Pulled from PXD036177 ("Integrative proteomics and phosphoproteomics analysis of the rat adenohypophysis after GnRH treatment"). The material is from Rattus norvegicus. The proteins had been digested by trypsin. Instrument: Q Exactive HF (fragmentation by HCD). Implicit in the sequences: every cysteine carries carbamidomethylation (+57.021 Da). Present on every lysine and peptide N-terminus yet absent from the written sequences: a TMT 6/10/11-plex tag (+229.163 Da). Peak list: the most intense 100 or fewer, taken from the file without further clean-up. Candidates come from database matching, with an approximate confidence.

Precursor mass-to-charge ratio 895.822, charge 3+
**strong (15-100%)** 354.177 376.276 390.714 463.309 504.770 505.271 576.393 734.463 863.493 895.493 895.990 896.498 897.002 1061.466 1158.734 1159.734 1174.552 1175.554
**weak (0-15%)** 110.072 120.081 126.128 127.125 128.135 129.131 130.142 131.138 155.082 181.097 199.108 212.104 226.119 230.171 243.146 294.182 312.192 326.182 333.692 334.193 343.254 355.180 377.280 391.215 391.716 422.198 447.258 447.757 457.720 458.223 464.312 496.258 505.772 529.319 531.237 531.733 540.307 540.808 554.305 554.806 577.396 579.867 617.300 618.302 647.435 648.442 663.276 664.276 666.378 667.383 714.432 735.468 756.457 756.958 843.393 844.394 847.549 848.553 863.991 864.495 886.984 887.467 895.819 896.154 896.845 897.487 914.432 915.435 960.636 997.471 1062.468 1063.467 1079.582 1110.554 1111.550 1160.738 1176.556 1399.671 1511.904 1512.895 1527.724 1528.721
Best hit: EEEPEAM[Oxidation]LPGAQPTLISAISK - 99%
Mods: oxidation on M7; Calculated monoisotopic mass: 2684.4348 Da; Explained intensity: 49%; Backbone bonds with an ion: 14 of 20; Stretches of unproven order: E1-E3, P4-E5, P9-A11, P13-T14
Peaks accounted for: 376.276 -> y1 | 463.309 -> y2 | 576.393 -> y3 | 647.435 -> y4 | 734.463 -> y5 | 847.549 -> y6 | 960.636 -> y7 | 1158.734 -> y9 | 579.867 -> y9²⁺ | 1511.904 -> y13 | 756.457 -> y13²⁺ | 617.300 -> b3 | 843.393 -> b5 | 914.432 -> b6 | 1061.466 -> b7 | 1174.552 -> b8 | 1399.671 -> b11 | 1527.724 -> b12 | 997.471 -> b7-CH4SO | 1110.554 -> b8-CH4SO | 895.819 -> parent³⁺ | 155.082 -> internal PG | 181.097 -> internal PT-H2O | 199.108 -> internal PT | 226.119 -> internal QP | 294.182 -> internal PTL-H2O | 312.192 -> internal PTL | 354.177 -> internal PGAQ | 230.171 -> whole tag | 126.128 -> tag reporter | 127.125 -> tag reporter | 128.135 -> tag reporter | 129.131 -> tag reporter | 130.142 -> tag reporter | 131.138 -> tag reporter | 355.180 -> internal PGAQ+i | 377.280 -> y1+i | 464.312 -> y2+i | 577.396 -> y3+i | 618.302 -> b3+i | 648.442 -> y4+i | 735.468 -> y5+i | 756.958 -> y13²⁺+i | 844.394 -> b5+i | 848.553 -> y6+i | 896.154 -> parent³⁺+i | 915.435 -> b6+i | 1062.468 -> b7+i | 1063.467 -> b7+2i | 1111.550 -> b8-CH4SO+i | 1159.734 -> y9+i | 1160.738 -> y9+2i | 1175.554 -> b8+i | 1176.556 -> b8+2i | 1512.895 -> y13+i | 1528.721 -> b12+i